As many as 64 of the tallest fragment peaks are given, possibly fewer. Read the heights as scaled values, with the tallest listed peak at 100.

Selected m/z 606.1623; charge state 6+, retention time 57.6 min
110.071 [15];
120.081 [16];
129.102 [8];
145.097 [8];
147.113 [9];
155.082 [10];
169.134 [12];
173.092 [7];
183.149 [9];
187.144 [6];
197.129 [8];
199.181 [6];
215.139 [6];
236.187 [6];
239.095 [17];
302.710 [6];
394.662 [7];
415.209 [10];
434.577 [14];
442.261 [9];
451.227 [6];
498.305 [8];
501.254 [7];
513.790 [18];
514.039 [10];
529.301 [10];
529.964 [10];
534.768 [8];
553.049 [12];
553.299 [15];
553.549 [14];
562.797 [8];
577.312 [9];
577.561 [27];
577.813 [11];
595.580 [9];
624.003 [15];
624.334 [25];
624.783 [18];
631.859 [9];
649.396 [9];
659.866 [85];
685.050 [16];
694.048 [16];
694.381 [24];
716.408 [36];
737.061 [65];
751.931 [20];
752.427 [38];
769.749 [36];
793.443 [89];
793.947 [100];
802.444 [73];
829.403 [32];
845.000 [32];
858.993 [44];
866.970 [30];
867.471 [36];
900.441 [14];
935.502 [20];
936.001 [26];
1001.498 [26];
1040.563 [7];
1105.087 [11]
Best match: FTLRSHFDGIRALAFHPIEPVLITASEDHTLK
Estimated probability: 90%
Close rivals: none close
Theoretical neutral mass: 3630.9311 Da; Precursor error: -0.3 ppm; Explained intensity: 53%; Backbone bonds with an ion: 11 of 31; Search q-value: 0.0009; Organism: Homo sapiens
Fragment ions: 147.113 = y1, 498.305 = y4, 829.403 = y7, 415.209 = y7²⁺, 900.441 = y8, 1001.498 = y9, 501.254 = y9²⁺, 793.443 = b14²⁺, 529.301 = b14³⁺, 866.970 = b15²⁺, 935.502 = b16²⁺, 624.003 = b16³⁺, 1040.563 = b18²⁺, 694.048 = b18³⁺, 1105.087 = b19²⁺, 737.061 = b19³⁺, 802.444 = b21³⁺, 129.102 = y1-H2O, 649.396 = int PIEPVL, 110.071 = immonium H, 120.081 = immonium F, 624.334 = b16³⁺ isotope, 694.381 = b18³⁺ isotope, 793.947 = b14²⁺ isotope, 867.471 = b15²⁺ isotope, 936.001 = b16²⁺ isotope

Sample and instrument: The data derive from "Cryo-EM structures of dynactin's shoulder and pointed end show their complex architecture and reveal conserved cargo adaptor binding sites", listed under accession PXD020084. Sample origin: Homo sapiens. Sample details: run type: fraction series; material: purified dynactin complex from brain; treatment: BS3 crosslinking; dose: 1.5 mM BS3; time: 2 hours crosslinking at 4 °C; extract: strong cation exchange crosslink enrichment; fraction: SCX fractions 24-27. For digestion, trypsin was used. Note that the instrument was Orbitrap Fusion Lumos.